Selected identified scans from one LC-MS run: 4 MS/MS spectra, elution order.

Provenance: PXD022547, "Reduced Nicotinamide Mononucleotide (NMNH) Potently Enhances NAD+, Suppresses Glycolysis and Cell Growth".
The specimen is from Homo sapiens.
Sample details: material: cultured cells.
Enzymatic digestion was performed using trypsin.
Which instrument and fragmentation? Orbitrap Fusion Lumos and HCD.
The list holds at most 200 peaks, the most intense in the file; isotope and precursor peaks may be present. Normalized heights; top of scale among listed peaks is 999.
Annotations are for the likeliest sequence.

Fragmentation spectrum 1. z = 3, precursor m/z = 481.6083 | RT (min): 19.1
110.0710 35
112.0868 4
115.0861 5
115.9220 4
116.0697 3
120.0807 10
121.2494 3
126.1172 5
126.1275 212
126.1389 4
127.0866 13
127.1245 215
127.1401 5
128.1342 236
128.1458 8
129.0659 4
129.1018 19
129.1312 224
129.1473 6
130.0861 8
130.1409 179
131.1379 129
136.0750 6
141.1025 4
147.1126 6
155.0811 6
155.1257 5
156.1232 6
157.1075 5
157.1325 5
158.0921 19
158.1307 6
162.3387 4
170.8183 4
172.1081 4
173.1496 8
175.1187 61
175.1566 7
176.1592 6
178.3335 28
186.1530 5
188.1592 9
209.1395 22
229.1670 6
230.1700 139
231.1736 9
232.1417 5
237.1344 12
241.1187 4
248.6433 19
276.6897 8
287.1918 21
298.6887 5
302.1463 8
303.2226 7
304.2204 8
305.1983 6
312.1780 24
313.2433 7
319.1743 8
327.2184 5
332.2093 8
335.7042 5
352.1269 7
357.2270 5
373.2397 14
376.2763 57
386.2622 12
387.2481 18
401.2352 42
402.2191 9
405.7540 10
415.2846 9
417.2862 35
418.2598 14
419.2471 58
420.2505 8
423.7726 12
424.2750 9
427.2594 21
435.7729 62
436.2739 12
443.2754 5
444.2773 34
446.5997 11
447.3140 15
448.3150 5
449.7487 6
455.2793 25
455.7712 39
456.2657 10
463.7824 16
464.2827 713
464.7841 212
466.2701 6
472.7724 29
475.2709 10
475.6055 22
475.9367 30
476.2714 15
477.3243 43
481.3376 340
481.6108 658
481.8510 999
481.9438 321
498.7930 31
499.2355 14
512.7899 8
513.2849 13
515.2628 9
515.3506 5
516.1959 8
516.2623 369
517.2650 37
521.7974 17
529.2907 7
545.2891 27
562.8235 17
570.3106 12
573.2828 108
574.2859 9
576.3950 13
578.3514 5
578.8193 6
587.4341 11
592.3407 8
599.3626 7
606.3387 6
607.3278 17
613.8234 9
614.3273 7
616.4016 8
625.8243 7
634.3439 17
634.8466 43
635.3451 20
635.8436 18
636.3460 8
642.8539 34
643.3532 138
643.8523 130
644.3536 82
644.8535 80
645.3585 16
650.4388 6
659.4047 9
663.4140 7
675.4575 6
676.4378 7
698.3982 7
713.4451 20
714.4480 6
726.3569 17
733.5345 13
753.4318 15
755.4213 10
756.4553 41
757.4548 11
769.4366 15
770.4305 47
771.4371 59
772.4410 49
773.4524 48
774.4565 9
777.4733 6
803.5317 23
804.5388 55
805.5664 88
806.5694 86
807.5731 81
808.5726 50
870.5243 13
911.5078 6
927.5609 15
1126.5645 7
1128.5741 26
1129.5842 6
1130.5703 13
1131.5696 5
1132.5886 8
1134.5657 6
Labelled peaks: y1 = 175.1187; y2 = 232.1417; y3 = 319.1743; y4 = 676.4378; y5++ = 387.2481; y6 = 870.5243; y6++ = 435.7729; y7 = 927.5609; y7++ = 464.2827; y8++ = 521.7974; y9++ = 578.8193; b1 = 287.1918; b2 = 401.2352; b3 = 516.2623; b4 = 573.2828; b7++ = 562.8235; b8++ = 606.3387; b9++ = 634.8466; y1-H2O = 157.1075; y1-NH3 = 158.0921; y3-NH3 = 302.1463; y4-NH3 = 659.4047; y5-NH3 = 756.4553; y6-NH3++ = 427.2594; y7-H2O++ = 455.2793; y7-NH3++ = 455.7712; y8-H2O++ = 512.7899; y8-NH3++ = 513.2849; y9-NH3++ = 570.3106; b3-NH3 = 499.2355; a2 = 373.2397; a4 = 545.2891; p-H2O+++ = 475.6055; p-NH3+++ = 475.9367; p+++ = 481.6108; int. GP-CO = 127.0866; int. GP = 155.0811; imm R-NH3 = 112.0868; whole tag = 230.1700; tag reporter = 126.1172; tag reporter = 126.1275; tag reporter = 127.1245; tag reporter = 128.1342; tag reporter = 129.1312; tag reporter = 130.1409; tag reporter = 131.1379; whole tag 13C = 231.1736; y6++ 13C = 436.2739; y7++ 13C = 464.7841; p-NH3+++ 13C = 476.2714; p+++ 13C = 481.9438; b3 13C = 517.2650; b4 13C = 574.2859; b9++ 13C = 635.3451; b9++ 13C2 = 635.8436; b9++ 13C3 = 636.3460; y5-NH3 13C = 757.4548
ID: [TMT6plex]-GNN[Deamidated]GPPK[TMT6plex]SGR
P(correct): 0.99
Alternatives: none in contention
Mods: a TMT 6/10/11-plex tag on the N-terminus, deamidation on N3 and a TMT 6/10/11-plex tag on K7
Molecular formula: C55[13C]8H105N17[15N]2O19
Backbone bonds with an ion: 9 of 9
Order taken from the database: none

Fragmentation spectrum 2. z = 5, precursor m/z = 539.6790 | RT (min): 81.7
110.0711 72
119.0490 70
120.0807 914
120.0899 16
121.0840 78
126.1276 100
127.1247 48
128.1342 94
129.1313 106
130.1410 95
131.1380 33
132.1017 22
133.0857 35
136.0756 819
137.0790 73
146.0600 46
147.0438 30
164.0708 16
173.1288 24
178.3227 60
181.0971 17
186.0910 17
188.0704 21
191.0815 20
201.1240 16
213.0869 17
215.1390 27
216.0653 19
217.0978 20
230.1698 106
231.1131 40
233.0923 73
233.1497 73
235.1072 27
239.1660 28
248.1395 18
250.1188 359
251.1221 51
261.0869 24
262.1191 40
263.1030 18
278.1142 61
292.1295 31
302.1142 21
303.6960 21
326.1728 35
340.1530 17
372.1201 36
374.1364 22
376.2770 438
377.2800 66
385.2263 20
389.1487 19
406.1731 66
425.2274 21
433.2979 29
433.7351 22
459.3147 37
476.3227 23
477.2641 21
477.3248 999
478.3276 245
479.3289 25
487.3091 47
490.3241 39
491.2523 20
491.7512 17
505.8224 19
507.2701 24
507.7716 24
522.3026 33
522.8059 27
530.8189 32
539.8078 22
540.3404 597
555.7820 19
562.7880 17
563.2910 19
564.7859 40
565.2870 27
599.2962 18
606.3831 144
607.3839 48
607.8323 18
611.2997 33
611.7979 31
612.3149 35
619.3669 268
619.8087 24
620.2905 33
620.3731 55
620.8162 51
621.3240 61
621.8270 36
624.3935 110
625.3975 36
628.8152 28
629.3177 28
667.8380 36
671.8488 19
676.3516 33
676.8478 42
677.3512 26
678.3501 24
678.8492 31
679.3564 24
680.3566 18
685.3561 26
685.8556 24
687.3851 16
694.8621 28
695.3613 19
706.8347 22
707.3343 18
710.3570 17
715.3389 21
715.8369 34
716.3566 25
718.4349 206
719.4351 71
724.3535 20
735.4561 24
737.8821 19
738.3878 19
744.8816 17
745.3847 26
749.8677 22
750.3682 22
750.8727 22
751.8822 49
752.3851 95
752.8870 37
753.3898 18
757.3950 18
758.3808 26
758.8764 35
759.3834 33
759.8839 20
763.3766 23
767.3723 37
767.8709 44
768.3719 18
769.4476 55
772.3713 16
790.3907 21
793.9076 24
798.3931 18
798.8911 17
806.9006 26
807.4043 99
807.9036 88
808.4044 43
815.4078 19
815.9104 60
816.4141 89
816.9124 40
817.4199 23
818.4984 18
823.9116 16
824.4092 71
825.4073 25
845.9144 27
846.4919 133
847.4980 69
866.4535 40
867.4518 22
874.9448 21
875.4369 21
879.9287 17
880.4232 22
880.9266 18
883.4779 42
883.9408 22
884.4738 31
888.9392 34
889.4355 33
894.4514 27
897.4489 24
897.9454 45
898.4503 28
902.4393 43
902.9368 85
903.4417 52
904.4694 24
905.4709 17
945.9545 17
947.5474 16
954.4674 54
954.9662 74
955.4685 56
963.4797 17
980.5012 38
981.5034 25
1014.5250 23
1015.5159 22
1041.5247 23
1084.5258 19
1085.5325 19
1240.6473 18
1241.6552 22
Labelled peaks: y1 = 376.2770; y2 = 477.3248; y2++ = 239.1660; y3 = 624.3935; b2 = 278.1142; b3 = 406.1731; b8 = 1084.5258; b12++ = 767.3723; b13++ = 823.9116; b14++ = 897.4489; b15++ = 954.4674; y2-H2O = 459.3147; y3-H2O = 606.3831; y3-H2O++ = 303.6960; y4-H2O = 769.4476; y4-H2O++ = 385.2263; b2-NH3 = 261.0869; b3-NH3 = 389.1487; b11-NH3++ = 715.3389; b14-NH3++ = 888.9392; b15-NH3++ = 945.9545; a2 = 250.1188; int. SL-CO = 173.1288; int. SL = 201.1240; int. FD-CO = 235.1072; int. FN = 262.1191; int. FD = 263.1030; int. YQ = 292.1295; int. PQHSL = 563.2910; imm H = 110.0711; imm F = 120.0807; imm Y = 136.0756; whole tag = 230.1698; tag reporter = 126.1276; tag reporter = 127.1247; tag reporter = 128.1342; tag reporter = 129.1313; tag reporter = 130.1410; tag reporter = 131.1380; imm F 13C = 121.0840; imm Y 13C = 137.0790; a2 13C = 251.1221; y1 13C = 377.2800; y2 13C = 478.3276; y2 13C2 = 479.3289; y3-H2O 13C = 607.3839; y3 13C = 625.3975; b11-NH3++ 13C = 715.8369; b12++ 13C = 767.8709; b12++ 13C2 = 768.3719; b14-NH3++ 13C = 889.4355; b14++ 13C = 897.9454; b14++ 13C2 = 898.4503; b15++ 13C = 954.9662; b15++ 13C2 = 955.4685; b8 13C = 1085.5325
ID: NYQFDFLRPQHSLFNYFTK[TMT6plex]
P(correct): 0.90
Alternatives: none in contention
Mods: a TMT 6/10/11-plex tag on K19
Molecular formula: C126[13C]4H181N30[15N]O32
Backbone bonds with an ion: 10 of 18
Order taken from the database: N1-Y2, F4-R8, P9-S12

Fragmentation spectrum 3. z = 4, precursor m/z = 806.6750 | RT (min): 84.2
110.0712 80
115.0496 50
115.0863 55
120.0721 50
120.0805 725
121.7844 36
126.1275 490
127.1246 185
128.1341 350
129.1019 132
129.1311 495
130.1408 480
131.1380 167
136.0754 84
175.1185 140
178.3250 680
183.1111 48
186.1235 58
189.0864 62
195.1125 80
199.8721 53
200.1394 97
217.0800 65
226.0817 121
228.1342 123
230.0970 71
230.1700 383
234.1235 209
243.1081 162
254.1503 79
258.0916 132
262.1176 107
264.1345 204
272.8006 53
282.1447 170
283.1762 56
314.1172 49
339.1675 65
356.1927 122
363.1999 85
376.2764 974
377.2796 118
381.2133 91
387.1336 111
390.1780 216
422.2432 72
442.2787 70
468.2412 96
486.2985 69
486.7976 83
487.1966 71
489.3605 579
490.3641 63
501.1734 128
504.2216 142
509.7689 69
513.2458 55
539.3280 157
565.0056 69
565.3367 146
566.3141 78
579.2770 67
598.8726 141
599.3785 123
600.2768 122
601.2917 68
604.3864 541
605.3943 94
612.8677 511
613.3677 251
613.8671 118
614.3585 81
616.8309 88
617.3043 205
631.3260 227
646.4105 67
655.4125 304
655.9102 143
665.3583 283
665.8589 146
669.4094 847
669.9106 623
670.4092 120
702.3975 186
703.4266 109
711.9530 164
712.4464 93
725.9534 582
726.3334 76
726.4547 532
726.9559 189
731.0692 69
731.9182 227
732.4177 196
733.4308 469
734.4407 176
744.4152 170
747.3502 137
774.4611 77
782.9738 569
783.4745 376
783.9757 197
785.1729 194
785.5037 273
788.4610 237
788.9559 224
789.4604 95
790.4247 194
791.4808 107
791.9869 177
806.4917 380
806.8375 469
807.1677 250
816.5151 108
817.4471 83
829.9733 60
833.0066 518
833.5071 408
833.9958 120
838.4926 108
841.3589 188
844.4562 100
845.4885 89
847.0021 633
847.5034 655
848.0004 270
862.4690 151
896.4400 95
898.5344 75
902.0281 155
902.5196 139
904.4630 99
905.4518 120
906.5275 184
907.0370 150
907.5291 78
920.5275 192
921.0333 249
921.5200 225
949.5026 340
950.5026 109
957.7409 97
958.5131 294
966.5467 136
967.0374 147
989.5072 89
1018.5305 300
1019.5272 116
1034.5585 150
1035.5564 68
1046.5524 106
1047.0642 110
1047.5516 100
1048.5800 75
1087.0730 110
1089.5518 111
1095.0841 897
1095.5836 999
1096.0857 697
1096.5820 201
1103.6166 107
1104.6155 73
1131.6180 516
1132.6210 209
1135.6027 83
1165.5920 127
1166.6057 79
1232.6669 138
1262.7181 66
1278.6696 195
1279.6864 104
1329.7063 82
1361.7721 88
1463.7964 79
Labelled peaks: y1 = 376.2764; y2 = 489.3605; y3 = 604.3864; y4 = 733.4308; y5 = 862.4690; y6 = 949.5026; y7 = 1048.5800; y8 = 1135.6027; y9 = 1232.6669; y9++ = 616.8309; y10 = 1329.7063; y10++ = 665.3583; b2 = 262.1176; b3 = 390.1780; b4 = 504.2216; b5 = 617.3043; y5-H2O = 844.4562; b4-NH3 = 487.1966; b5-NH3 = 600.2768; b6-NH3 = 747.3502; a2 = 234.1235; int. PPS-H2O = 264.1345; int. PPS = 282.1447; int. QNI = 356.1927; int. PPSV = 381.2133; int. NIPP = 422.2432; imm H = 110.0712; imm F = 120.0805; whole tag = 230.1700; tag reporter = 126.1275; tag reporter = 127.1246; tag reporter = 128.1341; tag reporter = 129.1311; tag reporter = 130.1408; tag reporter = 131.1380; y1 13C = 377.2796; y2 13C = 490.3641; y3 13C = 605.3943; y10++ 13C = 665.8589; y4 13C = 734.4407; y6 13C = 950.5026
ID: NFQNIFPPSATLHLSNIPPSVSEEDLK[TMT6plex]
P(correct): 0.99
Alternatives: none in contention
Mods: a TMT 6/10/11-plex tag on K27
Molecular formula: C143[13C]4H228N35[15N]O45
Backbone bonds with an ion: 14 of 26
Order taken from the database: N1-F2, F6-I17

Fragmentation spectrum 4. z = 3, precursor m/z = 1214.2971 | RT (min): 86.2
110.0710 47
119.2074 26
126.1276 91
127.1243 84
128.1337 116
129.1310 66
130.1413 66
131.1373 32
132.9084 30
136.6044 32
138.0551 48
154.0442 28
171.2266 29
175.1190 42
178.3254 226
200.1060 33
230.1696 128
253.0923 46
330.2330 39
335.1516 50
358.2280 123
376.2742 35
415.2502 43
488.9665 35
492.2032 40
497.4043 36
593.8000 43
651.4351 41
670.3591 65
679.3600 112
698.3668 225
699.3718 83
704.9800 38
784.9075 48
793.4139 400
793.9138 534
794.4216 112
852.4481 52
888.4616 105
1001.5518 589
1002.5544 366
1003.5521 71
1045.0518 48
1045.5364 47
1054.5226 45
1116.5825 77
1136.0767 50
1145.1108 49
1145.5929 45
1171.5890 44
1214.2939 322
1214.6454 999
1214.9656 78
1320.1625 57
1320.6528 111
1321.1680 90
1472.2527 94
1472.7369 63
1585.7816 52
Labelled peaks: y1 = 175.1190; y10 = 1001.5518; y11 = 1116.5825; b1 = 358.2280; b2 = 415.2502; b5 = 698.3668; b11++ = 679.3600; b13++ = 793.4139; b22++ = 1320.1625; b11-H2O++ = 670.3591; b13-NH3++ = 784.9075; b19-NH3++ = 1136.0767; a1 = 330.2330; int. HD = 253.0923; imm H = 110.0710; whole tag = 230.1696; tag reporter = 126.1276; tag reporter = 127.1243; tag reporter = 128.1337; tag reporter = 129.1310; tag reporter = 130.1413; tag reporter = 131.1373; b5 13C = 699.3718; b13++ 13C = 793.9138; b13++ 13C2 = 794.4216; y10 13C = 1002.5544; y10 13C2 = 1003.5521; b22++ 13C = 1320.6528
ID: [TMT6plex]-QGPGEPPPRPDLDPELYLSVHDPAGALQAAFR at M+1
P(correct): 0.90
Alternatives: none in contention
Mods: a TMT 6/10/11-plex tag on the N-terminus
Molecular formula: C161[13C]4H252N43[15N]O49
Backbone bonds with an ion: 8 of 31
Order taken from the database: P3-E5, P6-D11, L12-D13, P14-H21, P23-F31